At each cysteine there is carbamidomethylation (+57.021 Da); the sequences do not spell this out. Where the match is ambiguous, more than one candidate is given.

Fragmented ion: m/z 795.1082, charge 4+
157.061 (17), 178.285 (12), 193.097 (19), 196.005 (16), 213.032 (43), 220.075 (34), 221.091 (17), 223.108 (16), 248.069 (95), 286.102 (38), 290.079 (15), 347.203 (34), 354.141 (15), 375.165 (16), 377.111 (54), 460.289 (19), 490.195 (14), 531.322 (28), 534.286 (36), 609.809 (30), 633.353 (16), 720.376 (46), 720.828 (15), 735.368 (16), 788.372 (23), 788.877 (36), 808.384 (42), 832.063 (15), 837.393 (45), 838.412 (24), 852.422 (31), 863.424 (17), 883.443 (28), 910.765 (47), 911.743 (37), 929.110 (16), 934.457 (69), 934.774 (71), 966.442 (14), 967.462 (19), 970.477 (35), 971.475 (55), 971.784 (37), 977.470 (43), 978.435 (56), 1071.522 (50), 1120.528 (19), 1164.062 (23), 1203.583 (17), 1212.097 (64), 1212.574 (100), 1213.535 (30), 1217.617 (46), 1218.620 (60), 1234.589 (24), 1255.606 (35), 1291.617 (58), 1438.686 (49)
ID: SCEAGYSPSYKEDKHFGYTSYSVSNSVK
Posterior probability: 99%
Formula: C139H201N35O49S | Monoisotopic mass: 3176.4033 Da | Precursor error: +0.1 ppm | Matched intensity: 51% | From protein: Cathepsin B (Ctsb, P10605) | Measured neutral mass: 3176.404 Da | Order not shown by the fragments: S1-C2, G5-Y6, P8-D13, S24-K28
Fragment matches:
157.061 17 ?
178.285 12 ?
193.097 19 GY-CO internal
196.005 16 ?
213.032 43 ?
220.075 34 a2
221.091 17 GY internal
223.108 16 ?
248.069 95 b2
286.102 38 ?
290.079 15 CE internal
347.203 34 ?
354.141 15 ?
375.165 16 ?
377.111 54 b3
460.289 19 ?
490.195 14 ?
531.322 28 ?
534.286 36 y5
609.809 30 ?
633.353 16 y6
720.376 46 y7
720.828 15 ?
735.368 16 ?
788.372 23 y14++
788.877 36 y14++ isotope
808.384 42 y21+++
832.063 15 ?
837.393 45 y22+++
838.412 24 ?
852.422 31 y15++
863.424 17 ?
883.443 28 y8
910.765 47 y24+++
911.743 37 ?
929.110 16 ?
934.457 69 y25+++
934.774 71 ?
966.442 14 ?
967.462 19 ?
970.477 35 y9
971.475 55 ?
971.784 37 ?
977.470 43 y26+++
978.435 56 ?
1071.522 50 y10
1120.528 19 ?
1164.062 23 ?
1203.583 17 y21-NH3++
1212.097 64 y21++
1212.574 100 ?
1213.535 30 ?
1217.617 46 ?
1218.620 60 ?
1234.589 24 y11
1255.606 35 y22++
1291.617 58 y12
1438.686 49 y13

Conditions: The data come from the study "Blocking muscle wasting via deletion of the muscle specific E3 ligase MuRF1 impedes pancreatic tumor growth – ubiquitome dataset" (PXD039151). Sample source (organism): Mus musculus. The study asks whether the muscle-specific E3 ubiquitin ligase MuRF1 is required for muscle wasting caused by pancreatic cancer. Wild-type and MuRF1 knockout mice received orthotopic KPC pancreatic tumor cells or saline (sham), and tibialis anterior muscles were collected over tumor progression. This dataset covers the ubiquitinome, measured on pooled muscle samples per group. Sample details: material: tibialis anterior muscle (pooled); extract: diGly (K-ε-GG) ubiquitin remnant peptide enrichment. Protein digestion was performed with trypsin. Fragment spectra were generated by HCD and measured on Orbitrap Fusion Lumos.